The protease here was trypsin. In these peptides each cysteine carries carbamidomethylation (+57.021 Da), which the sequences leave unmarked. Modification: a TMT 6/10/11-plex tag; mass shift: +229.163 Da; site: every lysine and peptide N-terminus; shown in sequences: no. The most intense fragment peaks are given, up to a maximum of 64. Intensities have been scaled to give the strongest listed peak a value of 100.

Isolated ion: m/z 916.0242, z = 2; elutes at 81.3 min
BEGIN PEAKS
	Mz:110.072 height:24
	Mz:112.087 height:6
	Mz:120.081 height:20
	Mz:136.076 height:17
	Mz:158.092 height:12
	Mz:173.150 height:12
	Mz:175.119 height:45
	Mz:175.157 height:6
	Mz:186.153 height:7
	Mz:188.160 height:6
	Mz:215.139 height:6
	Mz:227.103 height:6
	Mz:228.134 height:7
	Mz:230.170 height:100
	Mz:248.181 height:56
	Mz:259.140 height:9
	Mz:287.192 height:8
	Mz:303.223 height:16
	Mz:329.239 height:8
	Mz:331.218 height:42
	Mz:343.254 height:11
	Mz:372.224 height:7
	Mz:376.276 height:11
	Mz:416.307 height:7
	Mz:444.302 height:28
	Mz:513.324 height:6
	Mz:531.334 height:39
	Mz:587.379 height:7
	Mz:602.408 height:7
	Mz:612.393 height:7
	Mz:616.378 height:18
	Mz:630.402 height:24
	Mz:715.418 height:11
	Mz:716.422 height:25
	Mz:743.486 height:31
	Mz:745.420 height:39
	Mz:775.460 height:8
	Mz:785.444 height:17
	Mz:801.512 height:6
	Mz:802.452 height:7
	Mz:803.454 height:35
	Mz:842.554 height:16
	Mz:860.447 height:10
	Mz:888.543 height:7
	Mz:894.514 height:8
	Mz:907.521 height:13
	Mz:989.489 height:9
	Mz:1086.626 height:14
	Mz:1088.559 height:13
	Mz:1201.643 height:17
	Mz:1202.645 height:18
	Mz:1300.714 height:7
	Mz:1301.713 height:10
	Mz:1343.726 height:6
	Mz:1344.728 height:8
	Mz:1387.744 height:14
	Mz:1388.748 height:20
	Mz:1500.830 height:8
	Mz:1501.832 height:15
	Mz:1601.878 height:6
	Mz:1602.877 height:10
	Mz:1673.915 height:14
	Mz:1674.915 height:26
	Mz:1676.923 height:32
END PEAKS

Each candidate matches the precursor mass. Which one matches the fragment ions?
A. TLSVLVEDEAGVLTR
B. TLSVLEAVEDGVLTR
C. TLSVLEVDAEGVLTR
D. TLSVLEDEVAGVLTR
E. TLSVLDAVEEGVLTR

A, which is TLSVLVEDEAGVLTR.

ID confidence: firm, 99%
Identified fragments:
  175.119 y1+ +R
  616.378 y6+
  745.420 y7+ +E
  860.447 y8+ +D
  989.489 y9+ +E
  1088.559 y10+ +V
  1201.643 y11+ +L
  1300.714 y12+ +V
  1387.744 y13+ +S
  1500.830 y14+ +L
  331.218 b1+ +T
  444.302 b2+ +L
  531.334 b3+ +S
  630.402 b4+ +V
  743.486 b5+ +L
  842.554 b6+ +V
  1086.626 b8+ +ED
  1343.726 b11+ +EAG
  158.092 y1-NH3+
  259.140 y2-NH3+
  372.224 y3-NH3+
  513.324 b3-H2O+
  612.393 b4-H2O+
  303.223 a1+
  416.307 a2+
  602.408 a4+
  215.139 int LT
  228.134 int AGV
  112.087 immonium R-NH3
  230.170 intact tag
  1202.645 y11+ isotope
  1301.713 y12+ isotope
  1344.728 b11+ isotope
  1388.748 y13+ isotope
  1501.832 y14+ isotope